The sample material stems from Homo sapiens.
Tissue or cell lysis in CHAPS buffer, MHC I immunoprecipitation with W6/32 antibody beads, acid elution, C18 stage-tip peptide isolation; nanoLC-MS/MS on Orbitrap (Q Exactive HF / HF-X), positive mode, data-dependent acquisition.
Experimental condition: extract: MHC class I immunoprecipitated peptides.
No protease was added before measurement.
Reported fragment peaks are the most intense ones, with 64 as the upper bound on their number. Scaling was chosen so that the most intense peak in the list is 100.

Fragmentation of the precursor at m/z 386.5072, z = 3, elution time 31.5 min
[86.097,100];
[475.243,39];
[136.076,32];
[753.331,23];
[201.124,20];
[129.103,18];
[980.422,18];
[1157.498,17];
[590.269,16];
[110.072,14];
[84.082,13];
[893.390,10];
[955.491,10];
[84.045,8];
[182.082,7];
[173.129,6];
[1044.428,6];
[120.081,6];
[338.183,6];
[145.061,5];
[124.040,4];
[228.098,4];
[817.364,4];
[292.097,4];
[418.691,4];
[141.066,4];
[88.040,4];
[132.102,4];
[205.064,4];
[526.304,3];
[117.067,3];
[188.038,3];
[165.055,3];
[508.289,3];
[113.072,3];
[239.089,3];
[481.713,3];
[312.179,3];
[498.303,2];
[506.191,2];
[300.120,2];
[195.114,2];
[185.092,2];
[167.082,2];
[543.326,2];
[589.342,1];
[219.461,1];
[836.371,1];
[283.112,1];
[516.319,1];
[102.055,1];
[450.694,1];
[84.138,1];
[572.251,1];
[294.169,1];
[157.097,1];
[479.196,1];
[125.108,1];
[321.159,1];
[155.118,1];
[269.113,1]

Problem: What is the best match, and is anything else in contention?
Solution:
#1 LSGM[+15.9949]YDHRY, firm

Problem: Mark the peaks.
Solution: imm(L/I) = 86.097; imm(D) = 88.040; imm(H) = 110.072; int(SG-CO) = 117.067; imm(Y) = 136.076; int(SG) = 145.061; a2 = 173.129; y1 = 182.082; b2 = 201.124; int(GM[+15.9949]) = 205.064; int(SGM[+15.9949]) = 292.097; int(HR) = 294.169; y2-NH3 = 321.159; y2 = 338.183; y3 = 475.243; y7++ = 479.196; y4 = 590.269; y5 = 753.331; y6-CH4SO = 836.371; y7-CH4SO = 893.390; y8-CH4SO = 980.422; y8 = 1044.428

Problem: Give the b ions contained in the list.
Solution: b2.

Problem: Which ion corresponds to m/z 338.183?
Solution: That peak, m/z 338.183, is y2: the last 2 residues (RY), charge 1+.